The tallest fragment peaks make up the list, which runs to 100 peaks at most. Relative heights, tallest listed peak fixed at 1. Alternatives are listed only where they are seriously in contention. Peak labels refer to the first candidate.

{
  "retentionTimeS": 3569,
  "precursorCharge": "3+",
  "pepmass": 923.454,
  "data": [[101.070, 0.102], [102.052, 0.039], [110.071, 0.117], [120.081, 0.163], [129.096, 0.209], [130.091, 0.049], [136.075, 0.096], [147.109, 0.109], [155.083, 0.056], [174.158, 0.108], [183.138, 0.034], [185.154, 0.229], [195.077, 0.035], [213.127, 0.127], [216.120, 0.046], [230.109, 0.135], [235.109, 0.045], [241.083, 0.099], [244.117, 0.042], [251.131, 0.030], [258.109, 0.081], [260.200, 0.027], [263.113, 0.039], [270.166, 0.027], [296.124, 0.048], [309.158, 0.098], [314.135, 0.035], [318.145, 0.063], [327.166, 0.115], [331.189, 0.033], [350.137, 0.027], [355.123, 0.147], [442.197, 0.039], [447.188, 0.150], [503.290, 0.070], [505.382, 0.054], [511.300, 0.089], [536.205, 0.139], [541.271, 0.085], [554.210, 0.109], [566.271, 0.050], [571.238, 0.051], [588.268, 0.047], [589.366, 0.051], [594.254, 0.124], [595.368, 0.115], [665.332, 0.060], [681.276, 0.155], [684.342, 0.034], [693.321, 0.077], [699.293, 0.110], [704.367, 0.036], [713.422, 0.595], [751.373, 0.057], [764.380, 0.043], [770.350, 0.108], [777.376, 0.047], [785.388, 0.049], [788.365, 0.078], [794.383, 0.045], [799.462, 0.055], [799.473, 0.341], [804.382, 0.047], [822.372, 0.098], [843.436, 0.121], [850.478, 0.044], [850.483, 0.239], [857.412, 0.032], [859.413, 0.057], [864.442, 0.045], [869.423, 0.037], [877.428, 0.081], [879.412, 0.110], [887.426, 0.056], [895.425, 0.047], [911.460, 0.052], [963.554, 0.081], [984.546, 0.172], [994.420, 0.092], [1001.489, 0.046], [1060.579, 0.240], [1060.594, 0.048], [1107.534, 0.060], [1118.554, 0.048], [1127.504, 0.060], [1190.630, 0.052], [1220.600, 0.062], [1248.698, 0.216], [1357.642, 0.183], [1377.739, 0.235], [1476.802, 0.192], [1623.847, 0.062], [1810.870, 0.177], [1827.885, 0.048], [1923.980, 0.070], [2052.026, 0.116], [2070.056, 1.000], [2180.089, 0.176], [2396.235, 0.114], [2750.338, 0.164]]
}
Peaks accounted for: 260.200 (y2 +IK), 503.290 (y4 +EN), 713.422 (y6 +PI), 850.478 (y7 +H), 963.554 (y8 +L), 1248.698 (y11 +GDL), 1377.739 (y12 +E), 1476.802 (y13 +V), 2070.056 (y18), 2396.235 (y21 +PTQ), 258.109 (b2 +QE), 571.238 (b5 +DPT), 699.293 (b6 +Q), 2052.026 (y18-H2O), 2180.089 (y19-H2O), 241.083 (b2-NH3), 355.123 (b3-H2O), 554.210 (b5-NH3), 681.276 (b6-H2O), 101.070 (a1), 230.109 (a2), 155.083 (internal-PG), 296.124 (internal-DPT-H2O), 309.158 (internal-PTQ-H2O), 314.135 (internal-DPT), 318.145 (internal-PGY), 327.166 (internal-PTQ), 350.137 (internal-GYE), 442.197 (internal-DPTQ), 447.188 (internal-PGYE), 594.254 (internal-PGYEF), 693.321 (internal-PGYEFV), 110.071 (H immonium), 120.081 (F immonium), 136.075 (Y immonium)
Top candidate: QEDPTQPGYEFVEGDLLHPIENIK
How sure: very strong
Chemical formula: C124H186N30O42; Theoretical neutral mass: 2767.3341 Da; Share of listed intensity explained: 48%; Bond coverage: 12 of 23; Observed mass: 2767.340 Da

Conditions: The peptides result from digestion with trypsin.